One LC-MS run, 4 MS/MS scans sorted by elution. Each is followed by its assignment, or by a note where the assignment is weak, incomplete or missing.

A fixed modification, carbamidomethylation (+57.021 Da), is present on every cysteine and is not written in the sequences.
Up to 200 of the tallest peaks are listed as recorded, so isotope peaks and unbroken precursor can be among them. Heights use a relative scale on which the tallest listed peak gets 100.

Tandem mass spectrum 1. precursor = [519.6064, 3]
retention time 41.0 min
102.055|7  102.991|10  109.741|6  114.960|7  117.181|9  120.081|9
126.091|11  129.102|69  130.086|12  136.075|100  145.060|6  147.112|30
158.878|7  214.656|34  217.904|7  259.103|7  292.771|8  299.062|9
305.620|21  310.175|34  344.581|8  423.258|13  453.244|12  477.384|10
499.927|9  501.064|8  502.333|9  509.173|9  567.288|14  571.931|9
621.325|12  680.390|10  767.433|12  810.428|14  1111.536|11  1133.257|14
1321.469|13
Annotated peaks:
- 147.11: y1
- 310.18: y2
- 423.26: y3
- 680.39: y5
- 767.43: y6
- 567.29: b9^2
- 129.10: y1-H2O
- 130.09: y1-NH3
- 102.06: Imm-E
- 126.09: Imm-K(ac)-NH3
- 136.08: Imm-Y
Candidates, best first:
1. QNK(+42.01)VNYSEKLYK picked at isotope +1 (prob. 70%)
2. QNKVNYSEK(+42.01)LYK picked at isotope +1 (prob. 10%)
3. something else (prob. 20%)
The site of the modification is ambiguous.

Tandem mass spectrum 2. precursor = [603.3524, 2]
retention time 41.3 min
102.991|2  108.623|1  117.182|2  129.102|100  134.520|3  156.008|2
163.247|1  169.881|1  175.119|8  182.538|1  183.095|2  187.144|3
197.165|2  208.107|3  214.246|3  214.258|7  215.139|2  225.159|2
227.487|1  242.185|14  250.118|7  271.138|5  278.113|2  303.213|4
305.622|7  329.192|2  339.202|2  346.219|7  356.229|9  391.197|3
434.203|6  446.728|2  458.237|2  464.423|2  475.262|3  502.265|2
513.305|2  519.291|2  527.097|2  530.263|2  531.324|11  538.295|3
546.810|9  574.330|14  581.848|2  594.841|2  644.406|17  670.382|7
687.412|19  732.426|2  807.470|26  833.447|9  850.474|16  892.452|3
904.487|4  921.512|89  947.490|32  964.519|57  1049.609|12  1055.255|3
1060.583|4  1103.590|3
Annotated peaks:
- 175.12: y1
- 346.22: y2
- 475.26: y3
- 574.33: y4
- 687.41: y5
- 850.47: y6
- 964.52: y7
- 546.81: y8^2
- 242.19: b2
- 356.23: b3
- 519.29: b4
- 329.19: y2-NH3
- 458.24: y3-NH3
- 670.38: y5-NH3
- 833.45: y6-NH3
- 947.49: y7-NH3
- 538.30: y8-NH3^2
- 225.16: b2-NH3
- 339.20: b3-NH3
- 502.27: b4-NH3
- 594.84: precursor-NH3^2
- 391.20: int NYI
- 513.31: int IVEK(+43.01)
Candidates, best first:
1. IKNYIVEK(+43.01)R (prob. 90%)
PTMs: carbamylation on K8; Calculated monoisotopic mass: 1204.6928 Da; Error: -2.1 ppm; Matched intensity: 40%; Cleavages seen: 8 of 8; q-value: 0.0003

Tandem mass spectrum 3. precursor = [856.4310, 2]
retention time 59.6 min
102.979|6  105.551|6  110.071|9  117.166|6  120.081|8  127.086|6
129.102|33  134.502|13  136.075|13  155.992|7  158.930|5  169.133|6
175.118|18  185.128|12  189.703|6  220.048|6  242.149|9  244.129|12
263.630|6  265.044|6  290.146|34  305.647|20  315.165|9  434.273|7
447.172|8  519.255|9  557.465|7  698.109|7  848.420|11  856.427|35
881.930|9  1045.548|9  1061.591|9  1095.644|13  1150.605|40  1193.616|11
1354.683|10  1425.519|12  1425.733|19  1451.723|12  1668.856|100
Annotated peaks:
- 175.12: y1
- 290.15: y2
- 244.13: b2
- 315.17: b3
- 519.26: b5
- 120.08: Imm-F
- 136.08: Imm-Y
Candidates, best first:
1. KDAGFYEVILK(+42.01)DDR picked at isotope +1 (prob. 65%)
2. something else (prob. 35%)

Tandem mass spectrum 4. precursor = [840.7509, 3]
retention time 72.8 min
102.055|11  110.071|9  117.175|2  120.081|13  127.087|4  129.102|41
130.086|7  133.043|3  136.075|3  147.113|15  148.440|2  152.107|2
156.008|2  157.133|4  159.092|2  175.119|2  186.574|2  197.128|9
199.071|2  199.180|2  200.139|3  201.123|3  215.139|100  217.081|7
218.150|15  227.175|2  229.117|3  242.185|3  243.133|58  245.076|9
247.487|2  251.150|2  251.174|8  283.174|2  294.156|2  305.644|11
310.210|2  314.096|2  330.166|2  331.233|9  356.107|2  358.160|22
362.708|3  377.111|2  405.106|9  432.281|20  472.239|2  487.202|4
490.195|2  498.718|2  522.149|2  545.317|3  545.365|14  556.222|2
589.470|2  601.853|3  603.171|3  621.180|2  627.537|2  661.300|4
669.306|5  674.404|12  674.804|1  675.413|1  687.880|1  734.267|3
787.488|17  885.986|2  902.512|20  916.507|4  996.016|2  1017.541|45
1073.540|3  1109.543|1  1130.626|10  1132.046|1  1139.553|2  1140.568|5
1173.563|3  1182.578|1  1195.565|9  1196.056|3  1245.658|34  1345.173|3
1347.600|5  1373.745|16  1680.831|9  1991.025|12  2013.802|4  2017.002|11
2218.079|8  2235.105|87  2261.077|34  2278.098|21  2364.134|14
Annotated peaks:
- 147.11: y1
- 218.15: y2
- 331.23: y3
- 432.28: y4
- 545.37: y5
- 674.40: y6
- 787.49: y7
- 902.51: y8
- 1017.54: y9
- 1130.63: y10
- 1245.66: y11
- 1373.75: y12
- 243.13: b2
- 358.16: b3
- 487.20: b4
- 734.27: b6
- 129.10: y1-H2O
- 130.09: y1-NH3
- 200.14: y2-H2O
- 201.12: y2-NH3
- 215.14: a2
- 330.17: a3
- 199.07: int SE-H2O
- 217.08: int SE
- 229.12: int DI
- 245.08: int ED
- 377.11: int ECS
- 405.11: int DEC
- 472.24: int KDID
- 490.20: int CSEL
- 102.06: Imm-E
- 133.04: Imm-C(cam)
- 675.41: y6 iso1
Candidates, best first:
1. LEDECSELK(+42.01)KDIDDLELTLAK picked at isotope +1 (prob. 95%)
2. LEDECSELKK(+42.01)DIDDLELTLAK picked at isotope +1 (prob. 5%)
The site of the modification is ambiguous.
PTMs: acetylation on K9; Calculated monoisotopic mass: 2518.2360 Da; Matched intensity: 59%; Cleavages seen: 16 of 20; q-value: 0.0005

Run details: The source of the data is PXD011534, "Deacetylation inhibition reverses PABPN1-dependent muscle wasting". This one is from Mus musculus. The study asks how reduced PABPN1 levels cause muscle wasting by comparing proteome and acetylome of mouse muscles expressing shRNA against PABPN1 with control muscles. Acetylated peptides were enriched with anti-acetyl-lysine beads and analysed alongside total proteomes. Sample conditions: genotype: PABPN1 knockdown (shRNA); extract: acetyl-lysine peptide enrichment. Protease for the digest: trypsin. MS used: Q Exactive.